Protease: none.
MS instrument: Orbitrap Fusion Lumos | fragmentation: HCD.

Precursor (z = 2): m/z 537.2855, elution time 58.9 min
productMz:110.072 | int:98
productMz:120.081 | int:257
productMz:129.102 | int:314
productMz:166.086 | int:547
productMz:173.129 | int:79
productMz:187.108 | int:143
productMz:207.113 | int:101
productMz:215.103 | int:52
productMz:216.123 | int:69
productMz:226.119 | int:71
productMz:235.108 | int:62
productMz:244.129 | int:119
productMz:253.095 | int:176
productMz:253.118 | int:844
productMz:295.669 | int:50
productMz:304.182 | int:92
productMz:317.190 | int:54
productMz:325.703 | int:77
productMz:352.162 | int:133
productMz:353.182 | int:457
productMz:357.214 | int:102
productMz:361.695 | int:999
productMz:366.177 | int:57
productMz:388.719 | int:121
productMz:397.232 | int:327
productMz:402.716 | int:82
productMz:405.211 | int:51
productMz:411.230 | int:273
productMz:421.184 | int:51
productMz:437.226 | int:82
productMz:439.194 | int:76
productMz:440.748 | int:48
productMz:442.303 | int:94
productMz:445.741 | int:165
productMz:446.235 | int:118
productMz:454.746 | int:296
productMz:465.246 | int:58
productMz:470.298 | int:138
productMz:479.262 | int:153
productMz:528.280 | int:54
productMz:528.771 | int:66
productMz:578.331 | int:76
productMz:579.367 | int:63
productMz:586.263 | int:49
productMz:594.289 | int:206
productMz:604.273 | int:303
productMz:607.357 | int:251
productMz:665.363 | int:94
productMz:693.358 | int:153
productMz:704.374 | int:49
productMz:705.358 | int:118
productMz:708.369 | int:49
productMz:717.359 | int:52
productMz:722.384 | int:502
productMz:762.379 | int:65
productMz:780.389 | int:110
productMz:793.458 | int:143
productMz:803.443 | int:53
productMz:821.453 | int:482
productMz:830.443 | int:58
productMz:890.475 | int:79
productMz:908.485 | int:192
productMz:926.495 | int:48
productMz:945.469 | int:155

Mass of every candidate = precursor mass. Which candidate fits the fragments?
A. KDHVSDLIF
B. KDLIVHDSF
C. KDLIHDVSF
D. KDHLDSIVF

Candidate C. Totals of matched b and y ions: 6 for A, 13 for B, 17 for C and 7 for D.

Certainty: very strong, 99%
Peak identities:
110.072: imm. H
120.081: imm. F
166.086: y1
187.108: internal VS
215.103: internal DV
226.119: b2-18
235.108: y2-18
244.129: b2
253.095: internal HD
253.118: y2
295.669: b5-17(2+)
304.182: b5(2+)
352.162: internal HDV
353.182: b6-17(2+)
357.214: b3
361.695: b6(2+)
366.177: internal IHD
402.716: b7-17(2+)
411.230: b7(2+)
439.194: internal HDVS
442.303: a4
445.741: b8-18(2+)
446.235: b8-17(2+)
454.746: b8(2+)
465.246: internal IHDV
470.298: b4
479.262: internal DLIH
528.280: p-18(2+)
528.771: p-17(2+)
586.263: y5-18
604.273: y5
607.357: b5
704.374: b6-18
705.358: b6-17
717.359: y6
722.384: b6
793.458: a7
803.443: b7-18
821.453: b7
830.443: y7
890.475: b8-18
908.485: b8
945.469: y8